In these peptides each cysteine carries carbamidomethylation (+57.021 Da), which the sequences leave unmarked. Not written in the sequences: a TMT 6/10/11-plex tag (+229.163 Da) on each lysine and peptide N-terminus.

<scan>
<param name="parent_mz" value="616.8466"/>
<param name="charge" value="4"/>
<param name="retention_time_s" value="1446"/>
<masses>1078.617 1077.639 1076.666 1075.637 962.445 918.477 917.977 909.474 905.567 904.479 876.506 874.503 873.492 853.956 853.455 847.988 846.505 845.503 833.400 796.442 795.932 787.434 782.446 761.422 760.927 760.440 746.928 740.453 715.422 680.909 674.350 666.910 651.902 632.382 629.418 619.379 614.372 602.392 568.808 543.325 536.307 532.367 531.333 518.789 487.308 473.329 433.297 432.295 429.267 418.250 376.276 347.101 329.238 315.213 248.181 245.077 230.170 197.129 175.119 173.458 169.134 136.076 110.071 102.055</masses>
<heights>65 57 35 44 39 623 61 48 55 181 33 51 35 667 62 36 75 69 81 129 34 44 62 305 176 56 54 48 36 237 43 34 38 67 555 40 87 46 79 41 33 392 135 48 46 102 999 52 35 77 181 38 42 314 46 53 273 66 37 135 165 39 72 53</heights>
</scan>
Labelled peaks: [(102.055, "immonium E"), (169.134, "PV-CO internal"), (197.129, "PV internal"), (230.170, "tag ion"), (245.077, "DE internal"), (315.213, "y4++"), (347.101, "CAD internal"), (376.276, "y1"), (418.250, "b2"), (433.297, "y2"), (487.308, "KE internal"), (531.333, "b3"), (532.367, "y3"), (614.372, "b4-H2O"), (629.418, "y4"), (632.382, "b4"), (680.909, "b8++"), (740.453, "y5-H2O"), (760.927, "b9++"), (761.422, "b5"), (787.434, "b10-H2O++"), (795.932, "y10++"), (796.442, "b10++"), (853.956, "b11++"), (873.492, "y6"), (874.503, "b6"), (909.474, "b12-H2O++"), (918.477, "b12++")]
Candidate: STITEIKECADEPVGK (almost certain)
Elemental formula: C98[13C]12H185N22[15N]3O35S; Monoisotopic mass: 2463.3499 Da; Precursor mass error: +3.0 ppm; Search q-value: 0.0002; From protein: Golgi apparatus protein 1 (GLG1, Q92896); Location: 182-197; Observed mass: 2463.357 Da; Order not fixed by the main ion series: S1-T2, K7-E8

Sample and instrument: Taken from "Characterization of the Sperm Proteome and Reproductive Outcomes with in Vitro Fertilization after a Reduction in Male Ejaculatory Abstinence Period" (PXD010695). Organism of origin: Homo sapiens. Sample conditions: material: sperm from semen; clinical group: normal. The digest was prepared with trypsin. Mass spectrometer: Orbitrap Fusion. Fragmentation method: HCD.